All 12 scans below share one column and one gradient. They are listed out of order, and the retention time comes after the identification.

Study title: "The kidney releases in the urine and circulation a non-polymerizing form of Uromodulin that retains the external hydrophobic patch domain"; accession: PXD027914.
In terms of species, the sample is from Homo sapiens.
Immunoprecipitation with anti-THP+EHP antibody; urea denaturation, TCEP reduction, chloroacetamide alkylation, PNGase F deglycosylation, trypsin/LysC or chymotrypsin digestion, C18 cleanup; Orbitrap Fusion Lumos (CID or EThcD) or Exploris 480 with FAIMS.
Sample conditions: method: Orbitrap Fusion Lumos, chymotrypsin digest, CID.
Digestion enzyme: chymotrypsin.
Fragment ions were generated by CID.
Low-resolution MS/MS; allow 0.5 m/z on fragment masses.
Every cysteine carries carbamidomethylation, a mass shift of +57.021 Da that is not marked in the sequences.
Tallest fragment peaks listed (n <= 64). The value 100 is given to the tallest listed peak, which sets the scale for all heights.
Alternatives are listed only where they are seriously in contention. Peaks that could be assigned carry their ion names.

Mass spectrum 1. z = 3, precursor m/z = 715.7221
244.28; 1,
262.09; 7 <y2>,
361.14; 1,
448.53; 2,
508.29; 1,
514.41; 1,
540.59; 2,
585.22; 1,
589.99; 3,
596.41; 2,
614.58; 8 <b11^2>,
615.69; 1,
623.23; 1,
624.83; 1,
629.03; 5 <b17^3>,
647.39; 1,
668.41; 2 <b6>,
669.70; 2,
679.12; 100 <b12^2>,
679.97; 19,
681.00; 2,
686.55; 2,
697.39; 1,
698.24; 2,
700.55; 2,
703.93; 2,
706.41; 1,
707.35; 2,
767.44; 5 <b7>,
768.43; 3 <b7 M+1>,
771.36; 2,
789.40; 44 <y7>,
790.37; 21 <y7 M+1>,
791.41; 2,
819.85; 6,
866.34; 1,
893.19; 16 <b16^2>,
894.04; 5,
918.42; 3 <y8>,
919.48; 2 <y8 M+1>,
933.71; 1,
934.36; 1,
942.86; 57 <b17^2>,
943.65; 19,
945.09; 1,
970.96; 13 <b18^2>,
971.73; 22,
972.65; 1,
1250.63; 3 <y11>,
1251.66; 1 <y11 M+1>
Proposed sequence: RTPITVVKQGFEPPSFVGW
How sure: firm, 99%
Close rivals: -
tR = 114.1 min

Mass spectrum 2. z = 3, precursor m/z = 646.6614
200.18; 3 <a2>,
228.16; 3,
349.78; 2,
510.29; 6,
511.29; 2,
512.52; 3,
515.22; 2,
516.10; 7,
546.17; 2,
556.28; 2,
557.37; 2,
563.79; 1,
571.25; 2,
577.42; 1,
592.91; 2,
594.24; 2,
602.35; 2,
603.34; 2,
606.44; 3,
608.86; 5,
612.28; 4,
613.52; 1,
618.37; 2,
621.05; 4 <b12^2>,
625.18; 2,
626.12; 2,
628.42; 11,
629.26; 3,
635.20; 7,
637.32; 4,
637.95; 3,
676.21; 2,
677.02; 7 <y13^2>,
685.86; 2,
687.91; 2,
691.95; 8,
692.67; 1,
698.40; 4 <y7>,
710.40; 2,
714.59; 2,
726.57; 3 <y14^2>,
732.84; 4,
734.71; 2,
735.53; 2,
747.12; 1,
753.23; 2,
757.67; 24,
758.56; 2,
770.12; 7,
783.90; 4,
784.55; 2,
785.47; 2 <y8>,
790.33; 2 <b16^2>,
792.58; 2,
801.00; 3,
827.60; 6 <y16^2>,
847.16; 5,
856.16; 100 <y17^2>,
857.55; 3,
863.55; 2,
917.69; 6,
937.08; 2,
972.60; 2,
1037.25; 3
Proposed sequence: NLGDSVTTDHISPAGNIAR
How sure: firm, 99%
Close rivals: -
tR = 51.2 min

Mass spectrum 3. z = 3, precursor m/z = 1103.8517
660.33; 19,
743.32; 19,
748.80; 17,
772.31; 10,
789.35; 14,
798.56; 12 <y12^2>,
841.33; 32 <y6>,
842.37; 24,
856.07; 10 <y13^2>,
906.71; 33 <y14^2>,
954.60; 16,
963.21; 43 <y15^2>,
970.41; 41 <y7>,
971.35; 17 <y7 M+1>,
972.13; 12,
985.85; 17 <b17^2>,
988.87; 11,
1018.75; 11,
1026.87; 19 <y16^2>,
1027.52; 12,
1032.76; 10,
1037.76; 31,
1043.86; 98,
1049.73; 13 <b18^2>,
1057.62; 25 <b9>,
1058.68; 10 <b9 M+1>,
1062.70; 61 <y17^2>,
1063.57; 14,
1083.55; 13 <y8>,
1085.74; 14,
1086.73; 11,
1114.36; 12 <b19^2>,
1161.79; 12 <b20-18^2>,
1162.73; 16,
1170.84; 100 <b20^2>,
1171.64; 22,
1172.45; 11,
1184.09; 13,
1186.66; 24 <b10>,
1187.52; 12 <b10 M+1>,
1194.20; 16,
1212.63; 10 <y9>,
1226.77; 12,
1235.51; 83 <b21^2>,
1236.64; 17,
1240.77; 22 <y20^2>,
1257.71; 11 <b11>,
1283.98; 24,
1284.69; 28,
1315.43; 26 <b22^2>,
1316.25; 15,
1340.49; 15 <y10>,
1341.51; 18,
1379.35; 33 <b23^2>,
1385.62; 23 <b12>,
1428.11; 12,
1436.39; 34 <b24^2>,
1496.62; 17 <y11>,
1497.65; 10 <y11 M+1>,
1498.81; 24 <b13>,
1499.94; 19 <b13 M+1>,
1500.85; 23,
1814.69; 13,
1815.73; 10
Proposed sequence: MIQEQISNLEAQITDVRQEIECQNQEY
How sure: firm, 99%
Close rivals: -
tR = 158.5 min

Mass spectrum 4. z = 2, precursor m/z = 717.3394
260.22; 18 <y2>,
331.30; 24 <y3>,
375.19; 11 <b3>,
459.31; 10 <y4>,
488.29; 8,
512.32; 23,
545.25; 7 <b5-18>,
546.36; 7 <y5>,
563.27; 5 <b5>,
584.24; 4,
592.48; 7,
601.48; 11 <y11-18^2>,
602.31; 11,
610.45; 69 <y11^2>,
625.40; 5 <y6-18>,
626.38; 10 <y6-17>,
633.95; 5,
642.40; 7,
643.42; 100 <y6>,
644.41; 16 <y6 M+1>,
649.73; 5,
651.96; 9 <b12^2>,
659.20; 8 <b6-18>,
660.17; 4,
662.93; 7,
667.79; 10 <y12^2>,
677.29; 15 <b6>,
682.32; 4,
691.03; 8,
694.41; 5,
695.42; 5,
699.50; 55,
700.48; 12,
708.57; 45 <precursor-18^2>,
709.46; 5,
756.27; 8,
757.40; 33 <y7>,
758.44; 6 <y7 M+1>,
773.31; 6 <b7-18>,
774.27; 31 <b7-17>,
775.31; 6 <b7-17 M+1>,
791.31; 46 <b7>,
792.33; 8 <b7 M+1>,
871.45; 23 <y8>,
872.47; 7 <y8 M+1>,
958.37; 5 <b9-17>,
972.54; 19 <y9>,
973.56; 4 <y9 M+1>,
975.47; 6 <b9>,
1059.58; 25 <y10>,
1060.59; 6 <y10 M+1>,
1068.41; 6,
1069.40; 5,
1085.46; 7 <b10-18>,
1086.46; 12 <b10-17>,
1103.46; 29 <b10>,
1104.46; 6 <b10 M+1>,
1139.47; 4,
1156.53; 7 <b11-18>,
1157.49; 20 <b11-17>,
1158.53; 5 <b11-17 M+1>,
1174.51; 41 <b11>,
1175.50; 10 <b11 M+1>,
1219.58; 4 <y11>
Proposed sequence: VDCSTNNPSQAKL
How sure: firm, 99%
Close rivals: -
tR = 23.3 min

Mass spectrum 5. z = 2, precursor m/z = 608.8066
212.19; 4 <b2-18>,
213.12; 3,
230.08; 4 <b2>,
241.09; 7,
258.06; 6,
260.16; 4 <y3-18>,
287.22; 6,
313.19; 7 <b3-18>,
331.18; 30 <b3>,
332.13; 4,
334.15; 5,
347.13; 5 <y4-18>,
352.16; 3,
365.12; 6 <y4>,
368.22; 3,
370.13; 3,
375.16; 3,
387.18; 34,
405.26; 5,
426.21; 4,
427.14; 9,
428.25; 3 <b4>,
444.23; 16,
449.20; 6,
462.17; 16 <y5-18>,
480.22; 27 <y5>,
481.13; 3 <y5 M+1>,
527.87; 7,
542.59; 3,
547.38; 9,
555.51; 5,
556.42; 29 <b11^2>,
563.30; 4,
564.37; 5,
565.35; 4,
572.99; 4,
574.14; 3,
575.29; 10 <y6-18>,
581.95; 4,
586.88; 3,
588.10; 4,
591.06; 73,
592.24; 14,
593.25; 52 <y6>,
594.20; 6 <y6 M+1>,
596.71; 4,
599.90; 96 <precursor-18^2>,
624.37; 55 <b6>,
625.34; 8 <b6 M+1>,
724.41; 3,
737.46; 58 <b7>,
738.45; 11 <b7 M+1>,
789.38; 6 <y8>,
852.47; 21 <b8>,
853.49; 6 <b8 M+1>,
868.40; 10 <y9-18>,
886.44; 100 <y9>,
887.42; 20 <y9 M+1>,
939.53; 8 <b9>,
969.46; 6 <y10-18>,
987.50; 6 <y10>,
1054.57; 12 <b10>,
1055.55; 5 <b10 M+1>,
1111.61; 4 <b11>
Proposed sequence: KTTPPVLDSDGS
How sure: firm, 99%
Close rivals: -
tR = 25.7 min

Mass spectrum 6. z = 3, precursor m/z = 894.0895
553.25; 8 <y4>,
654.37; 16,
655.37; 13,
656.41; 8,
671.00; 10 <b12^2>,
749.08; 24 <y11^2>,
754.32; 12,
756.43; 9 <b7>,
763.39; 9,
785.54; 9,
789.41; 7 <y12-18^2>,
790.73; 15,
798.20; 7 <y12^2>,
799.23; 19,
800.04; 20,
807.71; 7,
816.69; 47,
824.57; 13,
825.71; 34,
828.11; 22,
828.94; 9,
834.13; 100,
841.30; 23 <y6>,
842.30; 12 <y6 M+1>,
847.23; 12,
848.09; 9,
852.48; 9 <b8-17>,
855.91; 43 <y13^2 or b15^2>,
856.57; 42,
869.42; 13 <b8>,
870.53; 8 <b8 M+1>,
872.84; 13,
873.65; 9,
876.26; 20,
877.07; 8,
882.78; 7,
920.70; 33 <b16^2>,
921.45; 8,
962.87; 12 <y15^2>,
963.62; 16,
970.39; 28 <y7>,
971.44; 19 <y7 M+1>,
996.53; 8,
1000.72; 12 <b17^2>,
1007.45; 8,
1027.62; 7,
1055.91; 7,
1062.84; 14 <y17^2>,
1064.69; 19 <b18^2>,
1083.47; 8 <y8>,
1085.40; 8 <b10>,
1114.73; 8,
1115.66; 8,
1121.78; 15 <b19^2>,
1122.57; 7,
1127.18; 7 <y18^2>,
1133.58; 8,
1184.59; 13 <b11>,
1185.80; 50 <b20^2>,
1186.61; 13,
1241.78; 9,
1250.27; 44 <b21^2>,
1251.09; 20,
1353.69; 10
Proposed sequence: ISNLEAQITDVRQEIECQNQEY
How sure: firm, 99%
Close rivals: -
tR = 119.9 min

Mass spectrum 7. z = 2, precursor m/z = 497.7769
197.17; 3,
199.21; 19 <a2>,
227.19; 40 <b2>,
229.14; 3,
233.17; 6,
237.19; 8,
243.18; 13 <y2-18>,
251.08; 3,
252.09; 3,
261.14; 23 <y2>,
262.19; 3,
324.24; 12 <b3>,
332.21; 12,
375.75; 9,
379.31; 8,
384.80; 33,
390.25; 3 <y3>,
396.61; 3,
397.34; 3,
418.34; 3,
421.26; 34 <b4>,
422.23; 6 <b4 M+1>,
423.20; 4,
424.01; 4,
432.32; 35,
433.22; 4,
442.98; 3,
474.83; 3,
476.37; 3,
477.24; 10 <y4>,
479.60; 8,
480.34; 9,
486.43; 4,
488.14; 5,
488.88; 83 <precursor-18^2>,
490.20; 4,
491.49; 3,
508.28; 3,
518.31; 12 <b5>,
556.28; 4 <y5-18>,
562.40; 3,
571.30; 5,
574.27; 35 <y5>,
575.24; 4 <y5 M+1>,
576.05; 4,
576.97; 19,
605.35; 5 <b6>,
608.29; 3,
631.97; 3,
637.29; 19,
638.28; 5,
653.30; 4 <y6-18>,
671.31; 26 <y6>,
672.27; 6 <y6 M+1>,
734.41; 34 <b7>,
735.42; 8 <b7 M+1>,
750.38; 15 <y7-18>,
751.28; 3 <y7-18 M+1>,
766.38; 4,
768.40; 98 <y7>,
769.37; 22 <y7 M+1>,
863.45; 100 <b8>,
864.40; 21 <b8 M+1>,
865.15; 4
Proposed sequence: LLPPPSEEL
How sure: firm, 99%
Close rivals: -
tR = 74.6 min

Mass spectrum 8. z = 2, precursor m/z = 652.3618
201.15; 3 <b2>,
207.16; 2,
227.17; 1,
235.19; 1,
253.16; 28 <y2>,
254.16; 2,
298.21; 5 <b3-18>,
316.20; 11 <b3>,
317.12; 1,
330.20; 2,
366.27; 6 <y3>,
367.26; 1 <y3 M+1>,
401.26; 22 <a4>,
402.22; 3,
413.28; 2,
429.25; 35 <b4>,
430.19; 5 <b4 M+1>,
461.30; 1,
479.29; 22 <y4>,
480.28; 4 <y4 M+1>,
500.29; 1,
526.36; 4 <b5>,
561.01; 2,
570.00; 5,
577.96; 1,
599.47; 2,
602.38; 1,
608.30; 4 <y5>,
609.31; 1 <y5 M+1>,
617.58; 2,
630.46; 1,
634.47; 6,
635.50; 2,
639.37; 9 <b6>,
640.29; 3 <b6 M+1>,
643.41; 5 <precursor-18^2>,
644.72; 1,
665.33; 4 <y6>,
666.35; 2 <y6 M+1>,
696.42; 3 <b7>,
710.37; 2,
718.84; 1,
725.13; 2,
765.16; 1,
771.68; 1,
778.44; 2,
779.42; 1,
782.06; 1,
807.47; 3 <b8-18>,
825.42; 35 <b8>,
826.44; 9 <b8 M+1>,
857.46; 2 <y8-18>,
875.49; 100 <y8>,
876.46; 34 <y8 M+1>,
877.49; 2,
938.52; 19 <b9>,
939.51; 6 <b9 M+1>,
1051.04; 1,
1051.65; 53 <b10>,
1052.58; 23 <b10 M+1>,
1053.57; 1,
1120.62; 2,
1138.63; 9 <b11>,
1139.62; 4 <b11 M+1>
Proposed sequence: VTDIPLGEIISF
How sure: firm, 99%
Close rivals: -
tR = 164.5 min

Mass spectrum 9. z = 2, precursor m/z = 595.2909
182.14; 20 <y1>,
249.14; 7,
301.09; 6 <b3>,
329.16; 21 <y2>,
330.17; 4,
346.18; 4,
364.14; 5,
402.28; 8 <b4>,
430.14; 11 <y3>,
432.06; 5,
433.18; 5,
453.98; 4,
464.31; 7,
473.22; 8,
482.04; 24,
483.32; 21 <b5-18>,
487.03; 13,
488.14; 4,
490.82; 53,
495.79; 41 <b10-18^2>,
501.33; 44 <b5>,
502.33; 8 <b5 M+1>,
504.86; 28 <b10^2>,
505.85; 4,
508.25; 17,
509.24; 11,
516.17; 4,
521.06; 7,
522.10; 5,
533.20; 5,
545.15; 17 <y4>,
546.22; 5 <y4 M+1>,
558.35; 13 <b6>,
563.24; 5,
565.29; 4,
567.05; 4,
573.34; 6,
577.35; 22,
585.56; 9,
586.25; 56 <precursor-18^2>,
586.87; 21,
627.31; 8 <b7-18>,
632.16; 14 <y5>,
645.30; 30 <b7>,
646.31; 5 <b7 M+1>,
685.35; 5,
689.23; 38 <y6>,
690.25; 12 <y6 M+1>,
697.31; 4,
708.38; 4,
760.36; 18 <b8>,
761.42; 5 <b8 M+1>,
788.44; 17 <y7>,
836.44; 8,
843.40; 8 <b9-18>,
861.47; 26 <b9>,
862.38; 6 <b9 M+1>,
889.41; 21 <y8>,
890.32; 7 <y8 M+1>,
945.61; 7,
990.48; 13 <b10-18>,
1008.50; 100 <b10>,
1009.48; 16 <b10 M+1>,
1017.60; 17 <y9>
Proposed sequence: ATKTVGSDTFY
How sure: firm, 99%
Close rivals: -
tR = 32.8 min

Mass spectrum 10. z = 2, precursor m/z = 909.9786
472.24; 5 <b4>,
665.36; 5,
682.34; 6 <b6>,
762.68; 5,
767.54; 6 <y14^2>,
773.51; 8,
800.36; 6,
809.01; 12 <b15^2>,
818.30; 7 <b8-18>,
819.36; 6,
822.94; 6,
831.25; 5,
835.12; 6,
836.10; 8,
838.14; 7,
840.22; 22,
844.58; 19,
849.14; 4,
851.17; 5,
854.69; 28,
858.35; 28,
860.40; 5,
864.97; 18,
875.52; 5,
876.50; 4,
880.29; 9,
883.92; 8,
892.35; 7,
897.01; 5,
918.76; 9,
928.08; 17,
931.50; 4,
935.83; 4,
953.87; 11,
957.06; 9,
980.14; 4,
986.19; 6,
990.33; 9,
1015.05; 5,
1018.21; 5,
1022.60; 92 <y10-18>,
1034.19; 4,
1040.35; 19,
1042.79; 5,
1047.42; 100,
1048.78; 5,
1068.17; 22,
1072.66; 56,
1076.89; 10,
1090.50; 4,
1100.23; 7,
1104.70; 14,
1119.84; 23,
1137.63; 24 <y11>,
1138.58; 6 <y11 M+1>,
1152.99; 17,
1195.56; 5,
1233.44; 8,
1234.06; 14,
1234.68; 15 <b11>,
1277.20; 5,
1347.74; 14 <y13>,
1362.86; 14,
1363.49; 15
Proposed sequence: NGNWPIPGERIPDVAAL
How sure: firm, 99%
Close rivals: -
tR = 124.4 min

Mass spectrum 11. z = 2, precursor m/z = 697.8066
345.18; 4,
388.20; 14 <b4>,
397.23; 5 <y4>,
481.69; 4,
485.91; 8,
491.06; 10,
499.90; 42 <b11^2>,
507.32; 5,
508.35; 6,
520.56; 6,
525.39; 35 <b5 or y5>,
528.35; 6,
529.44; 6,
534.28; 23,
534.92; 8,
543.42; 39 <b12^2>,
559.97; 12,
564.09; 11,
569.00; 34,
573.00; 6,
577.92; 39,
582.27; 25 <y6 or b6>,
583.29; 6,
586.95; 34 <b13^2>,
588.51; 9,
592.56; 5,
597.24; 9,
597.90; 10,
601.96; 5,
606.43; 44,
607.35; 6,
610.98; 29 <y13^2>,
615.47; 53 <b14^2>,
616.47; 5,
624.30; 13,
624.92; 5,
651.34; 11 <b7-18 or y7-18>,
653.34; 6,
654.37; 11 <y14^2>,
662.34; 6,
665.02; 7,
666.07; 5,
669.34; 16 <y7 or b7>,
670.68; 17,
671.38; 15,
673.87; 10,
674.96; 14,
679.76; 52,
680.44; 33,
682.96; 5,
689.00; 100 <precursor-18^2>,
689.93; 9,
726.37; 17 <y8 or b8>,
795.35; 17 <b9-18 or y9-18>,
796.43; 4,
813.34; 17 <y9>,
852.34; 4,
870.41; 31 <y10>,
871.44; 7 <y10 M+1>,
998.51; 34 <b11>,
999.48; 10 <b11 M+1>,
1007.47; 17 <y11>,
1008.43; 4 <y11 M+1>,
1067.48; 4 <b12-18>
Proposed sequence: SSGRHGSGSGQSSGF
How sure: firm, 99%
Close rivals: -
tR = 4.6 min

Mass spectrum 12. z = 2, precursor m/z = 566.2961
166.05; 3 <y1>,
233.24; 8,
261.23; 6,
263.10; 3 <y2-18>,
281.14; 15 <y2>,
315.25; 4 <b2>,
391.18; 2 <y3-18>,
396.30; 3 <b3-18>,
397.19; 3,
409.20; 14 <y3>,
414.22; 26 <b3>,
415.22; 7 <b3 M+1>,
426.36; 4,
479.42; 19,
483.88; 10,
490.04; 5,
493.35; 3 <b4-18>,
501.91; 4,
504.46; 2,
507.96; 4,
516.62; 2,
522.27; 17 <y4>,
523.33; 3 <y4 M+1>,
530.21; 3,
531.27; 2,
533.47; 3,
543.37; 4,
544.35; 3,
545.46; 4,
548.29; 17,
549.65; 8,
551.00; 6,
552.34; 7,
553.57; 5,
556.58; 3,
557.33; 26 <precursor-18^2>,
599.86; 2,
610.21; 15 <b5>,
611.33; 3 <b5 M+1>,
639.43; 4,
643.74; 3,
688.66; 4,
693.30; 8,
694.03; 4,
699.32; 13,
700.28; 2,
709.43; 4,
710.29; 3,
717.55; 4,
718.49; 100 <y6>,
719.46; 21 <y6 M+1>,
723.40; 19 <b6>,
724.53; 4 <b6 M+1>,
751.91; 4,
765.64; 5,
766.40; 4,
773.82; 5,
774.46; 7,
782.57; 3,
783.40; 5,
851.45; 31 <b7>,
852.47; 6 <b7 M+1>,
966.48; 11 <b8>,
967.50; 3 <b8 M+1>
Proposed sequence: QWVPVLQDF
How sure: firm, 99%
Close rivals: -
tR = 140.3 min